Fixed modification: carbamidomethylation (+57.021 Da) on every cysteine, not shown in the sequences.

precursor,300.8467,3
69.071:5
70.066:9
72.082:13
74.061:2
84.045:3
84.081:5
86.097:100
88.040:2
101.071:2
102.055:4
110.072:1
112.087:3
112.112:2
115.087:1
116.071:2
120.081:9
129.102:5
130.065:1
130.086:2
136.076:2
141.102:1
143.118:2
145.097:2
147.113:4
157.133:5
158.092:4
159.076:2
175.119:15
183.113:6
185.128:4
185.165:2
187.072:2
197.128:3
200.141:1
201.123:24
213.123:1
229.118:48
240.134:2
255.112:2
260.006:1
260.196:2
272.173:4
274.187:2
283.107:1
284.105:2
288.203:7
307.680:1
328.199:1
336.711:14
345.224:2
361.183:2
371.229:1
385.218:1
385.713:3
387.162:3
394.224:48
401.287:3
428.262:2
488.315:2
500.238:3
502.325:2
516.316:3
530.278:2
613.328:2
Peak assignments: 175.119 -> y1 +R, 288.203 -> y2 +L, 401.287 -> y3 +I, 516.316 -> y4 +D, 336.711 -> y5²⁺ +R, 394.224 -> y6²⁺ +D, 229.118 -> b2 +LD, 385.218 -> b3 +R, 613.328 -> b5 +DI, 158.092 -> y1-NH3, 328.199 -> y5-NH3²⁺, 385.713 -> y6-NH3²⁺, 201.123 -> a2, 387.162 -> int. DRD, 86.097 -> L/I immonium, 88.040 -> D immonium, 112.087 -> R-NH3 immonium
Best hit: LDRDILR
How sure: high, 99%
Alternative assignments: none
Modified residues: none; Elemental formula: C38H69N13O12; Matched intensity: 67%; Cleavages seen: 6 of 6; Order taken from the database: none

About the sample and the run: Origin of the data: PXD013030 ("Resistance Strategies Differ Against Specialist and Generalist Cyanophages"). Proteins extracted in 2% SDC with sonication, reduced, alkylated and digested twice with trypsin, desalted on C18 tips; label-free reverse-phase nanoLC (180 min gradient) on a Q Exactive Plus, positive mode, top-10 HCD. Experimental condition: organism: Synechococcus; treatment: cyanophage infection. Digestion: trypsin. Precursors were fragmented using HCD.